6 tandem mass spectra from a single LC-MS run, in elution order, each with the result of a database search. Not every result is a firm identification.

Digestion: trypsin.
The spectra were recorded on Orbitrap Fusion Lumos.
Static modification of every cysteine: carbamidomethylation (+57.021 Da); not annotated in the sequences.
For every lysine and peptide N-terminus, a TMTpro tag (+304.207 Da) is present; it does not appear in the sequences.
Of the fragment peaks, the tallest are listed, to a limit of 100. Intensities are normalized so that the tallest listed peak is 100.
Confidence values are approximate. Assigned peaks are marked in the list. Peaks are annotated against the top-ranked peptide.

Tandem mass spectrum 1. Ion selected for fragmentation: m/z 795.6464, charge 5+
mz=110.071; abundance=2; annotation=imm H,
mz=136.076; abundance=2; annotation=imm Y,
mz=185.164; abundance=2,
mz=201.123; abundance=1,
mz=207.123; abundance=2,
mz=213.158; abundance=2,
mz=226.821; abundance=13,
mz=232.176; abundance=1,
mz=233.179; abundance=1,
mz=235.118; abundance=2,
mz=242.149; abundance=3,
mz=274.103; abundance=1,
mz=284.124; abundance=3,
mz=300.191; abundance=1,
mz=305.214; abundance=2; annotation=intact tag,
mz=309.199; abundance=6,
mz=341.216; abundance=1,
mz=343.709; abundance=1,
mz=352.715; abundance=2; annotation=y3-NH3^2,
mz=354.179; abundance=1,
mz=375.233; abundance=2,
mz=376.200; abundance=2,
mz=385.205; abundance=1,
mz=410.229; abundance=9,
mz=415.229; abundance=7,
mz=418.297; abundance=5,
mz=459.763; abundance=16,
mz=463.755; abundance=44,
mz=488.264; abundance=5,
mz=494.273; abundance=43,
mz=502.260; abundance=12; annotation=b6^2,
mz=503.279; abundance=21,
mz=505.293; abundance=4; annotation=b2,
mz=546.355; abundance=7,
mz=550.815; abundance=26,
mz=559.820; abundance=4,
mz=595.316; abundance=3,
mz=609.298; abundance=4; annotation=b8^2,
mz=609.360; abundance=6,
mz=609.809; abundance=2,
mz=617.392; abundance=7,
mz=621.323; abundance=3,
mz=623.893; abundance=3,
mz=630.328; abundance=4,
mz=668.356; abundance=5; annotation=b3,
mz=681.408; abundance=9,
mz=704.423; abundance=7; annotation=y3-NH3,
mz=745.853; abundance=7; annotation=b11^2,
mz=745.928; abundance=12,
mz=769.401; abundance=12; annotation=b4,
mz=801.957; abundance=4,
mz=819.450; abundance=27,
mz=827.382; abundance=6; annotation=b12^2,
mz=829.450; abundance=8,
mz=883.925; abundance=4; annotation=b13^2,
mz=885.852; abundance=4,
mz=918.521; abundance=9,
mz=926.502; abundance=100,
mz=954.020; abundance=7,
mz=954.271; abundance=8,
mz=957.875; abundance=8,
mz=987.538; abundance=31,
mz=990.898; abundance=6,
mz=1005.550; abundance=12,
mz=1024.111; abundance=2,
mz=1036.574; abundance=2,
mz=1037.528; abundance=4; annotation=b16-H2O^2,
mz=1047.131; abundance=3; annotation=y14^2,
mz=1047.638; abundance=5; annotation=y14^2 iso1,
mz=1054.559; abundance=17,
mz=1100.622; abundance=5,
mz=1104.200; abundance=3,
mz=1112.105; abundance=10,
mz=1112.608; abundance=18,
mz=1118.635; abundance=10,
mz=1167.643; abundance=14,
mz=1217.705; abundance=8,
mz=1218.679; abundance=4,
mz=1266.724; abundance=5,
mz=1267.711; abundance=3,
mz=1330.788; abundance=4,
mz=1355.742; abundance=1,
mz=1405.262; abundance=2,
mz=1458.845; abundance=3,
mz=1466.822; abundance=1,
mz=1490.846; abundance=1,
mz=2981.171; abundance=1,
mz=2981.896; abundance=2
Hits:
1. AEYTPHVDTGDYIIVLNADKVAVTGNKR selected as M+2 [90%]
Modified residues: only the fixed ones; Chemical formula: C159[13C]21H290N40[15N]6O53; Calculated monoisotopic mass: 3971.1938 Da; Neutral mass: 3973.196 Da (M+2 peak)

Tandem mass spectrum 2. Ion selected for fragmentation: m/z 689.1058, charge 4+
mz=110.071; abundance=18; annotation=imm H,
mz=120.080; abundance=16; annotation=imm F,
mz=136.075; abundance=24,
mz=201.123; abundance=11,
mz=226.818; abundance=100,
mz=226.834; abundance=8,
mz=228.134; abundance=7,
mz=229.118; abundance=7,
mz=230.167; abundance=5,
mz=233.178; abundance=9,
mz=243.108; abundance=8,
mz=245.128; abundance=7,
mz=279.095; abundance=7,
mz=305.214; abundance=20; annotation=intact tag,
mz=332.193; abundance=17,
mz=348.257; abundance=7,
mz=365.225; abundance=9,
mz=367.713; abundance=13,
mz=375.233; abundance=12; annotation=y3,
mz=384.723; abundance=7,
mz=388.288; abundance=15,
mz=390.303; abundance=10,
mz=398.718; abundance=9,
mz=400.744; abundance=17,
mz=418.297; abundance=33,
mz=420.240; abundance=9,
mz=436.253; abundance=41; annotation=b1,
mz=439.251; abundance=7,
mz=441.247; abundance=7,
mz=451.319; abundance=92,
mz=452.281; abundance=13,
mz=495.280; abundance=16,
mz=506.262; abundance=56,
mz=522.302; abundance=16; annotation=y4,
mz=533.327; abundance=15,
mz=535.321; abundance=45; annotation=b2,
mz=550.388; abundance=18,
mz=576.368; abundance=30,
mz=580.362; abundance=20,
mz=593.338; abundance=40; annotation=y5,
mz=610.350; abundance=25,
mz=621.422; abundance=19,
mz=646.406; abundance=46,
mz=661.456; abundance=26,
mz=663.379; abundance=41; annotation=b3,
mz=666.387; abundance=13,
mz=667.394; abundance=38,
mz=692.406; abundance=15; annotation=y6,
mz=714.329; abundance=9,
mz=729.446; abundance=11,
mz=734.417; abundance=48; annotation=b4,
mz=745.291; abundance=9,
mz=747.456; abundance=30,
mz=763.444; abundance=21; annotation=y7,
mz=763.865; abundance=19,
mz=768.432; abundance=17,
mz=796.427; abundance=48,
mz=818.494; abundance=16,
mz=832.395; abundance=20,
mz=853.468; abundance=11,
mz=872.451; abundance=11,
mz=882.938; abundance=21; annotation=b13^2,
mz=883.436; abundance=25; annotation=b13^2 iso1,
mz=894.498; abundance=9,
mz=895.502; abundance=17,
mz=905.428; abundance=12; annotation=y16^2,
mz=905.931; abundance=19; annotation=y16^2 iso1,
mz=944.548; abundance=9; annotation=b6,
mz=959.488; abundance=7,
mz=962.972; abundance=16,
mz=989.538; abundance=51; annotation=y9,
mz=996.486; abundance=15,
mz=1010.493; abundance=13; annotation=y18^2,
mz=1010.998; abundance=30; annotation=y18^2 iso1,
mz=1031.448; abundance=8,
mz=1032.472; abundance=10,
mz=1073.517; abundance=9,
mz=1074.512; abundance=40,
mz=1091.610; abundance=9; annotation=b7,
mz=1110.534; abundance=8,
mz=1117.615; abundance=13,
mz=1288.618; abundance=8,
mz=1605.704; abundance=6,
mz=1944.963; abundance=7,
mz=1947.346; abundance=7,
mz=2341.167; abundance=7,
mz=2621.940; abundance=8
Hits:
1. MVQAPIFHVNADDPEAVAFVTR with a sodium ion in place of a proton (+21.982 Da); the site is not settled [90%]
Neutral mass: 2752.394 Da

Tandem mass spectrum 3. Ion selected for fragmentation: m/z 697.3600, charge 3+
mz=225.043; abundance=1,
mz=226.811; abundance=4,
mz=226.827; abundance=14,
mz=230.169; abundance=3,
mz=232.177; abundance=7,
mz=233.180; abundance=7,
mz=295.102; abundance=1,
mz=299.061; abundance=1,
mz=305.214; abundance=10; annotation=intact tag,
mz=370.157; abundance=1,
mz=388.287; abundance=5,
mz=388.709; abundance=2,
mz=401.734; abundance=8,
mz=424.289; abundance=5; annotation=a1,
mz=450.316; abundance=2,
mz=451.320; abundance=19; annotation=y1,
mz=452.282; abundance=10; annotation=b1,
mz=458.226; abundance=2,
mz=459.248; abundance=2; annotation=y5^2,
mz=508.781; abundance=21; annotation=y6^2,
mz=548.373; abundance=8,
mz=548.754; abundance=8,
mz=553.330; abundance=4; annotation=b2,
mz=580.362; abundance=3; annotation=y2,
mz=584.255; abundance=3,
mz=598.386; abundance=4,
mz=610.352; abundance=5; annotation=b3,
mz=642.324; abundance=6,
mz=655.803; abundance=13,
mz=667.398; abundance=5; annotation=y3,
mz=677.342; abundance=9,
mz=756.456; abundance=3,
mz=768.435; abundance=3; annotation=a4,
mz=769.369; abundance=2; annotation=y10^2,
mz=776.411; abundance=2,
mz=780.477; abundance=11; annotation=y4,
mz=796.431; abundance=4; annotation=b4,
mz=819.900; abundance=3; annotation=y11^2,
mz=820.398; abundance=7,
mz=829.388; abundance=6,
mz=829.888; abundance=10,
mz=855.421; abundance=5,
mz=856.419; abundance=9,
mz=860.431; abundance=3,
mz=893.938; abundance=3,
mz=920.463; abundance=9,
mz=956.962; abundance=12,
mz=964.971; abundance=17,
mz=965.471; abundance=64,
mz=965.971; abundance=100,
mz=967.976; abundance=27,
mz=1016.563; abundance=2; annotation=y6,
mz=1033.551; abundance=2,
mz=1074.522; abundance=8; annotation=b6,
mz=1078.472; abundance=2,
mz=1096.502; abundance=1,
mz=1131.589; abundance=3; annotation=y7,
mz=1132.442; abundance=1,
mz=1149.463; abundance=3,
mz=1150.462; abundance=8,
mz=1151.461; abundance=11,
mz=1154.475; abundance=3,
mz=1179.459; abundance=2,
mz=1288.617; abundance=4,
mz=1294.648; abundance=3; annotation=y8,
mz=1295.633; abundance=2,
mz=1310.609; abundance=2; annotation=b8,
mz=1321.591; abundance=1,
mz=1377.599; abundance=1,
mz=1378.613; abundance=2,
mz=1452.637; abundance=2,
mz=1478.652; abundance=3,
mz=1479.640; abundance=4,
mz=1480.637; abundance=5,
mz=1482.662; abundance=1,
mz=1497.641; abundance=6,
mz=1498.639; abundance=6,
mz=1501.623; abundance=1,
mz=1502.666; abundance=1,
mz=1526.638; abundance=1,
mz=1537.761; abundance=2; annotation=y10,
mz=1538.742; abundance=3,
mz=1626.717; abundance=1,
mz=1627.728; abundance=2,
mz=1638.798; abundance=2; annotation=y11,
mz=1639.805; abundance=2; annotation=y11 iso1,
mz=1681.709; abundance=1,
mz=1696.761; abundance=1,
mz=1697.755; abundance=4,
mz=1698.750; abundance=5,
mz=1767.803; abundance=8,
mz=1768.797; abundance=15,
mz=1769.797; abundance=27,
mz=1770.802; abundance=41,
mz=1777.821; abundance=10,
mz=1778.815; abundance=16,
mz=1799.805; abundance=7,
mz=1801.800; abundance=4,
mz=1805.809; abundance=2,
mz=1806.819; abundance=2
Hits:
1. FTGWYDVDLSEK, carrying a sodium ion in place of a proton (+21.982 Da) at an undetermined site [90%]
Neutral mass: 2089.058 Da

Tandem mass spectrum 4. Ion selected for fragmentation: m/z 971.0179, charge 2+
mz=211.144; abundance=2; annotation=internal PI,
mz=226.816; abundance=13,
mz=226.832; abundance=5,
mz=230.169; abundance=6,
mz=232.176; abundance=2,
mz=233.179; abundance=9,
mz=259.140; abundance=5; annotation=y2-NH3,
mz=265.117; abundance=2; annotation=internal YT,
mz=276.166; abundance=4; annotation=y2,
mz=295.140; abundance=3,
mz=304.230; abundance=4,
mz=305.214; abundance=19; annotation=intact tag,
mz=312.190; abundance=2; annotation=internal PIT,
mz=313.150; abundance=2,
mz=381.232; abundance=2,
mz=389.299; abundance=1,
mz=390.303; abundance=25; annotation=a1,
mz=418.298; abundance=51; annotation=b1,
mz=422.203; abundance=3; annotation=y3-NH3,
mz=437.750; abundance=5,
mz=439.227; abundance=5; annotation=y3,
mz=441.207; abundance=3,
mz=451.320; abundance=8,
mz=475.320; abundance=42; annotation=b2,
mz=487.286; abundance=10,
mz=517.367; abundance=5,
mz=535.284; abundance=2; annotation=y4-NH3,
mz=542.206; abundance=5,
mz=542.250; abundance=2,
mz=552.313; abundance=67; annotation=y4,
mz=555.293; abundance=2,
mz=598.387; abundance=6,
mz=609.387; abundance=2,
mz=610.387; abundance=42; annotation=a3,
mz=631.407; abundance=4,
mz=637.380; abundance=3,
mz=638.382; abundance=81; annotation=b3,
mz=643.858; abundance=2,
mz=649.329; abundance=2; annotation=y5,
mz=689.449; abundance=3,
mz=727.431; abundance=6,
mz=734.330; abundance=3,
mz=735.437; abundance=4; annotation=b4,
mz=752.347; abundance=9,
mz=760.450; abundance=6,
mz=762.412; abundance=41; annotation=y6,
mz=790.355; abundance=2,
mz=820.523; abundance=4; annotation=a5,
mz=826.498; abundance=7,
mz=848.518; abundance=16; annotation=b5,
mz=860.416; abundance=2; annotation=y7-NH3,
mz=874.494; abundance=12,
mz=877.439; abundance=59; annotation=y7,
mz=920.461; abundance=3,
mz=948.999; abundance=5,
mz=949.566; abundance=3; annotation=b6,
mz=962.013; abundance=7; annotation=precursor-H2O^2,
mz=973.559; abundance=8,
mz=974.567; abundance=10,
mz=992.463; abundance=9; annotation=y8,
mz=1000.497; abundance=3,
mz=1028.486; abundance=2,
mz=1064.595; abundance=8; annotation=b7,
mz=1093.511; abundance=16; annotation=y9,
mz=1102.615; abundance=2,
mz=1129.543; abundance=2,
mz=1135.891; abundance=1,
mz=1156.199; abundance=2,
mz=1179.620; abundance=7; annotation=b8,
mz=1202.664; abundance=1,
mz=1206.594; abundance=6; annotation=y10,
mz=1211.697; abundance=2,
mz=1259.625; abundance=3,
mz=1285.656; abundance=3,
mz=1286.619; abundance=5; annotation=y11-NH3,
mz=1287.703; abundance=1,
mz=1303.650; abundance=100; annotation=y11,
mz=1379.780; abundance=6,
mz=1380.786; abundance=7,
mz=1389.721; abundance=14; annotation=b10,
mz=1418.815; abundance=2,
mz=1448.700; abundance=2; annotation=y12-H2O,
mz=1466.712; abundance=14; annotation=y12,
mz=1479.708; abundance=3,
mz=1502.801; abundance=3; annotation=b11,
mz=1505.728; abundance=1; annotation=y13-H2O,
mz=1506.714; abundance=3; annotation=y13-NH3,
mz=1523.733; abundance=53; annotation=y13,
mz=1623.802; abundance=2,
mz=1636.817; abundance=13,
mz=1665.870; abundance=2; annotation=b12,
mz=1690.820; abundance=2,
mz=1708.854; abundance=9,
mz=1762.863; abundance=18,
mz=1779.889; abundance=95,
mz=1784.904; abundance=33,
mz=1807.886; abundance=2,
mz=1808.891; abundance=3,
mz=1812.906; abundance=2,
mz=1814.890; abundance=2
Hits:
1. LGYPITDDLD[Dehydrated]IYTR [90%]
Modified residues: dehydration on D10; Chemical formula: C83[13C]7H138N18[15N]2O27; Calculated monoisotopic mass: 1940.0216 Da; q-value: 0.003; Neutral mass: 1940.021 Da

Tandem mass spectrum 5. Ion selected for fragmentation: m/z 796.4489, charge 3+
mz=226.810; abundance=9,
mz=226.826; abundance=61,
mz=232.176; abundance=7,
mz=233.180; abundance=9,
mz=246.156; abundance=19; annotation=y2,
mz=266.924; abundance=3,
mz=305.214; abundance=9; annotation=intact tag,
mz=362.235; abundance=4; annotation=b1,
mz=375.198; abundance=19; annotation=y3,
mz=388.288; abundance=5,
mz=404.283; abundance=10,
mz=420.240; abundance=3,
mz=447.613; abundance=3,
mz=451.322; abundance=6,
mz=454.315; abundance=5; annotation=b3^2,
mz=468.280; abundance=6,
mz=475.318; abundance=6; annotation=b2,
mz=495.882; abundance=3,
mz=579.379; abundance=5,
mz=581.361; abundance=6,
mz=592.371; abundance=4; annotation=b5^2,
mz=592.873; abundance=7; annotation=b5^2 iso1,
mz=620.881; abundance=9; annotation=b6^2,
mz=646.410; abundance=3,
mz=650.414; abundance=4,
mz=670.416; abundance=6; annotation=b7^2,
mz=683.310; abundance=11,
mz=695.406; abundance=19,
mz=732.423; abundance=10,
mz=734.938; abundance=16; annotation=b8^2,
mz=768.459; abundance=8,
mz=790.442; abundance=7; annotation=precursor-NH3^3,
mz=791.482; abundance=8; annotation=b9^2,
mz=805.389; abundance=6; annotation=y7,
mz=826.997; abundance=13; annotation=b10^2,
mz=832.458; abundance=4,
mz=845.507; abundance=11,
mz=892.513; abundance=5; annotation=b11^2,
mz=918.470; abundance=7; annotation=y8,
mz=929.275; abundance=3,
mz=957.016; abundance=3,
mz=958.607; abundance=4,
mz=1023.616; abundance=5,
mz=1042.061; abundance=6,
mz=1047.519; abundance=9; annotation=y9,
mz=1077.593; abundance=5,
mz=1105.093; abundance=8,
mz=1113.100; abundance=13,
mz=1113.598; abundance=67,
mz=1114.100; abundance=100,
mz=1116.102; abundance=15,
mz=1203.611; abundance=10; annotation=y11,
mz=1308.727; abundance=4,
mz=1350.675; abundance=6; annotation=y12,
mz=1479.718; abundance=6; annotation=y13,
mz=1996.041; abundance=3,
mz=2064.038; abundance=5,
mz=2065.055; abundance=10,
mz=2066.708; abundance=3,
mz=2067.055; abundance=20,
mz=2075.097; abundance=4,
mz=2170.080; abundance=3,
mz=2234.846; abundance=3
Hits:
1. GLKEFGVELAMLDEAR selected as M+1 [99%]
Modified residues: only the fixed ones; Chemical formula: C94[13C]14H178N22[15N]4O31S; Calculated monoisotopic mass: 2385.3223 Da; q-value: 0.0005; Neutral mass: 2386.325 Da (M+1 peak)

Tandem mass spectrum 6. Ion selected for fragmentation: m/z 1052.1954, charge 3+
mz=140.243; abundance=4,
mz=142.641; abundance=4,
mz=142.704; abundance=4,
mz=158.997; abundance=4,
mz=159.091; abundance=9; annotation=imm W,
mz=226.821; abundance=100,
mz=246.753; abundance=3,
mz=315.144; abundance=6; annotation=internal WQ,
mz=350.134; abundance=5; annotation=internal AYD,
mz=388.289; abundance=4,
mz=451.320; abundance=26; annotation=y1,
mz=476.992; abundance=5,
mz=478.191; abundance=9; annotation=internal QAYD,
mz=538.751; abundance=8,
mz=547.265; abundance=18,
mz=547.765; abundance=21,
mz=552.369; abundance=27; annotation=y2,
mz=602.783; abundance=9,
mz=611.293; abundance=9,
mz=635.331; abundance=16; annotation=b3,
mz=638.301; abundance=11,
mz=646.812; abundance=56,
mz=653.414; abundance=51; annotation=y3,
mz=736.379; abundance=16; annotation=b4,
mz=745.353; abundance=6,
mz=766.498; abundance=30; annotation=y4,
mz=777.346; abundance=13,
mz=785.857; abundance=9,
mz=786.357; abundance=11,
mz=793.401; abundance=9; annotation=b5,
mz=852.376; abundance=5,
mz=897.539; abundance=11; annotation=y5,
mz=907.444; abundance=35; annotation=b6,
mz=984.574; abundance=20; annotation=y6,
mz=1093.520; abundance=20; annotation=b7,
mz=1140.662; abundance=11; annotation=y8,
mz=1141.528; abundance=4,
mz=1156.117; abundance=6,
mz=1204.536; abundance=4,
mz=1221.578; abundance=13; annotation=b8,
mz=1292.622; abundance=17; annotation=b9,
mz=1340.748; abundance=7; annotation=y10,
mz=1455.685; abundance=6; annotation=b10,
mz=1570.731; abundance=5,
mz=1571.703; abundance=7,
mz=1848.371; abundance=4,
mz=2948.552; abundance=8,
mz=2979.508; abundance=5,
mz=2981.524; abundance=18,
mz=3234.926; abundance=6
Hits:
1. NSQ[Deamidated]TGNWQAYDMIAEGVSMITTK [50%]
2. N[Deamidated]SQTGNWQAYDMIAEGVSMITTK [50%]
Neutral mass: 3153.564 Da